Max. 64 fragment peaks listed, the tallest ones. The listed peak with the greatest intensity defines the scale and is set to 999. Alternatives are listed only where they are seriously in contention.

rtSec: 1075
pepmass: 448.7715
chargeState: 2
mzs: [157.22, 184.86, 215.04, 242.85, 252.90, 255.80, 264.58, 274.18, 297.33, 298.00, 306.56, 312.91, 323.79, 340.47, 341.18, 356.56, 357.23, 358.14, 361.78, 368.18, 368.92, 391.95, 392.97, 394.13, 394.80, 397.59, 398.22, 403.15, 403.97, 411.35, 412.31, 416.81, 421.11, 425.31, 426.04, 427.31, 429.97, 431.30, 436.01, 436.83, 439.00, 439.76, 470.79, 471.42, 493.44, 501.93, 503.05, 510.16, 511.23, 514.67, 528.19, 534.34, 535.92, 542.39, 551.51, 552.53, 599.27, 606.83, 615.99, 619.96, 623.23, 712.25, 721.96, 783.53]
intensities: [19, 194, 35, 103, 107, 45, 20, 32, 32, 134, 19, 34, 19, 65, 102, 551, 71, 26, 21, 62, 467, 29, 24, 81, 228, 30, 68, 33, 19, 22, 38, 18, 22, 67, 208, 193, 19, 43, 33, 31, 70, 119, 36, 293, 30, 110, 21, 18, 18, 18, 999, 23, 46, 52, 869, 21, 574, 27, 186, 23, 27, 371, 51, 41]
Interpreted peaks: y5 = 528.19; y6 +A = 599.27; y7 +L = 712.25; y7^2 = 356.56; b2 +LA = 184.86; b3 +L = 298.00; b4 +A = 368.92; b5 +G = 426.04; a4 = 341.18; precursor-H2O^2 = 439.76
Hits:
- LALAGPAQR (0.99)
Chemical formula: C39H69N13O11
Error: +5.0 ppm
Explained intensity: 50%
Bonds covered: 4 of 8
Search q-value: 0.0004
Measured neutral mass: 895.528 Da
Order taken from the database: L1-A2, P6-R9

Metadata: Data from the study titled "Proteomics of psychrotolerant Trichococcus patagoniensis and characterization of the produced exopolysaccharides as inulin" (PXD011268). Taxon: Trichococcus patagoniensis. Sample conditions: strain: DSM 18806T; material: cells; treatment: growth at 0 °C; extract: French press lysate, in-gel tryptic digest; fraction: gel slice b. Proteolysis was carried out with trypsin. Spectra were recorded on LTQ Orbitrap using CID fragmentation. The fragment scans are low resolution (about ±0.5 m/z).